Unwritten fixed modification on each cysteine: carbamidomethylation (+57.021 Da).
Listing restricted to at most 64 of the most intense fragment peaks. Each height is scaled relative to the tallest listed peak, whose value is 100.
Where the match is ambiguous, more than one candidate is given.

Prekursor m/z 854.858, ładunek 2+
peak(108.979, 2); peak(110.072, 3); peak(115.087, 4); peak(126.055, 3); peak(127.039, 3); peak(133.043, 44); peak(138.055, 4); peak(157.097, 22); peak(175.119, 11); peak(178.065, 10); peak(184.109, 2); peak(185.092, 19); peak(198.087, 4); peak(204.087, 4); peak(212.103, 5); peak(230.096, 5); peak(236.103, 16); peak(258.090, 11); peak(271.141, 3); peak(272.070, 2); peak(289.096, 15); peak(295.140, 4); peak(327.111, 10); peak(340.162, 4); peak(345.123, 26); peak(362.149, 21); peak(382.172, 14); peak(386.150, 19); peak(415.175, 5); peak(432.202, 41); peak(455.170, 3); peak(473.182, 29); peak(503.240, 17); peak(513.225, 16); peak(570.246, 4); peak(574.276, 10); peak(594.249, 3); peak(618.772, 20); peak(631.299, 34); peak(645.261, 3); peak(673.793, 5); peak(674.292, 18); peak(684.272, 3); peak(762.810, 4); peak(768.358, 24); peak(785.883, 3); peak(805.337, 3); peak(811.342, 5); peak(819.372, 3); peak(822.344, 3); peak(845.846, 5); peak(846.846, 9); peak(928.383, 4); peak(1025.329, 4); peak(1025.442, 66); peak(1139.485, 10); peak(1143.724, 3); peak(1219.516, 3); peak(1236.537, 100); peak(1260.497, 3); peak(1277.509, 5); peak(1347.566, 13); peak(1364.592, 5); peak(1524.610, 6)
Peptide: SPCQPNPCHGAAPCR
Confidence: very high, 99%
Modified residues: only the fixed ones; Formula: C67H105N25O22S3; Matched intensity: 83%; Taxon: Homo sapiens; Order taken from the database: P13-C14
Ion assignments: 1236.537 y11; 1025.442 y9; 133.043 immonium C(cam); 432.202 y3; 631.299 y6; 473.182 b4; 345.123 b3; 768.358 y7; 157.097 a2; 618.772 y11++; 386.150 internal PCQ; 185.092 b2; 674.292 y12-NH3++; 503.240 y4; 513.225 y9++; 289.096 internal CQ; 1347.566 y12-NH3; 175.119 y1; 258.090 internal PC; 327.111 b3-H2O; 1139.485 y10; 574.276 y5; 1277.509 b12; 811.342 y14++; 1364.592 y12; 415.175 y3-NH3; 845.846 prec-H2O++; 230.096 internal PC-CO; 212.103 internal PN; 570.246 y10++; 928.383 y8; 762.810 y13++; 340.162 internal QPN; 1219.516 y11-NH3; 684.272 b6; 110.072 immonium H; 455.170 b4-H2O; 594.249 internal PCHGAA; 1260.497 b12-NH3; 184.109 internal PN-CO

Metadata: Origin (species): Homo sapiens. Peptides were produced with trypsin as the protease. Instrument used: Q Exactive HF. Fragmentation used: HCD.